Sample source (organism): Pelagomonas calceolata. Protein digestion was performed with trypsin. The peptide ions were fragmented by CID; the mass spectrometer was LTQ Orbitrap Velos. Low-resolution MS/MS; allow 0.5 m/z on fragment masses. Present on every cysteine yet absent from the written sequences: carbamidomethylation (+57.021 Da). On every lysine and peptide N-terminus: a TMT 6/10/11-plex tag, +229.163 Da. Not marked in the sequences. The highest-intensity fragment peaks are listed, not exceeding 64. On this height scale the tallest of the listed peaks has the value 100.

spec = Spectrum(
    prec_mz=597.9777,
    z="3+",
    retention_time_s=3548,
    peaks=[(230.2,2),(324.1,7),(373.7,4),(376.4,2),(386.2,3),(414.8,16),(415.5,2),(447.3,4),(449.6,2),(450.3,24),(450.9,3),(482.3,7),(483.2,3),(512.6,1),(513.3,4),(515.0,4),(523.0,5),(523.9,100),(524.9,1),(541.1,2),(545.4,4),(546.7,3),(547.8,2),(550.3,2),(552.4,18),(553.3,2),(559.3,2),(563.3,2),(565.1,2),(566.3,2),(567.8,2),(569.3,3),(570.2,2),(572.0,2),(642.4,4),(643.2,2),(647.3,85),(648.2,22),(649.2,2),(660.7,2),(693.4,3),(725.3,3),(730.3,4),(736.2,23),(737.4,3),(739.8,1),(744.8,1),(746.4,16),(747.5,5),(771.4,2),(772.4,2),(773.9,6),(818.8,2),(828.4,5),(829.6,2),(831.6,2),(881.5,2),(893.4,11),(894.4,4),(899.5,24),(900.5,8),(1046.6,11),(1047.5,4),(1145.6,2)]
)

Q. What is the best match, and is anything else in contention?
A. ALVEEGAFVPDMER (confidence 0.99)

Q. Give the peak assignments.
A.
- y4, 550.3
- y5, 647.3
- y5(2+), 324.1
- y6, 746.4
- y6(2+), 373.7
- y7, 893.4
- y7(2+), 447.3
- b3, 513.3
- b4, 642.4
- b6, 828.4
- b6(2+), 414.8
- b7, 899.5
- b7(2+), 450.3
- b8, 1046.6
- b8(2+), 523.9
- b9, 1145.6
- b12-H2O(2+), 736.2
- b4 isotope, 643.2
- y5 isotope, 648.2
- y6 isotope, 747.5
- b6 isotope, 829.6
- y7 isotope, 894.4
- b7 isotope, 900.5
- b8 isotope, 1047.5

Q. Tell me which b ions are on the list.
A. b3, b4, b6, b7, b8 and b9.

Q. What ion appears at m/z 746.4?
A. Ion: y6. m/z: 746.4. Corresponds to the last 6 residues (VPDMER), charge 1+.